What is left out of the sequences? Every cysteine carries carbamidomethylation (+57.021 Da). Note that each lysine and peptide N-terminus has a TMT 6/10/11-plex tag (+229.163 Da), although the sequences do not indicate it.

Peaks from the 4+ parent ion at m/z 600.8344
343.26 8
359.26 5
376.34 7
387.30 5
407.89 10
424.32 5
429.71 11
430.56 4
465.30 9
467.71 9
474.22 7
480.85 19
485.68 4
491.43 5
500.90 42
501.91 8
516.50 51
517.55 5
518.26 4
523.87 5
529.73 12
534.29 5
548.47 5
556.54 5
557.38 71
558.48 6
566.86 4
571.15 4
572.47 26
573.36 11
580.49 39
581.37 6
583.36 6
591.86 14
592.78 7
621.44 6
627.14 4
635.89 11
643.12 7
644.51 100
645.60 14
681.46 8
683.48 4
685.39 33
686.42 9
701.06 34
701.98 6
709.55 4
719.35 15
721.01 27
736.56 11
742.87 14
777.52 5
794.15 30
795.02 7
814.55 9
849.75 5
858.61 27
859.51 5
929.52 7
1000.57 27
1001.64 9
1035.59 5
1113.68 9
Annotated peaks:
b1 343.26
y3 359.26
b5++ 407.89
b6++ 465.30
y10+++ 467.71
y4 474.22
y6++ 480.85
b7++ 500.90
y7++ 516.50
y12+++ 529.73
b8++ 557.38
b3 572.47
b3 iso1 573.36
y8++ 580.49
b9++ 621.44
y9++ 644.51
b4 or b10++ 685.39
y10++ 701.06
b11++ 721.01
y11++ 736.56
y12++ 794.15
b5 814.55
y13++ 858.61
b6 929.52
b7 1000.57
b7 iso1 1001.64
b8 or b16++ 1113.68
Peptide: LNDLEDALQQAKEDLAR [very strong]
Mods: only the fixed ones | Formula: C97[13C]8H176N26[15N]2O35 | Precursor error: +1.0 ppm | Bond coverage: 12 of 16 | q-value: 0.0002 | Species: Homo sapiens | Precursor neutral mass: 2399.308 Da

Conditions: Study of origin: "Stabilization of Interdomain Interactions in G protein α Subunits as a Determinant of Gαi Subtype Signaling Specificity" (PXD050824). Sample origin: Homo sapiens. Digestion: trypsin. The peptide ions were fragmented by CID; the mass spectrometer was Orbitrap Fusion. Fragment tolerance: 0.5 m/z.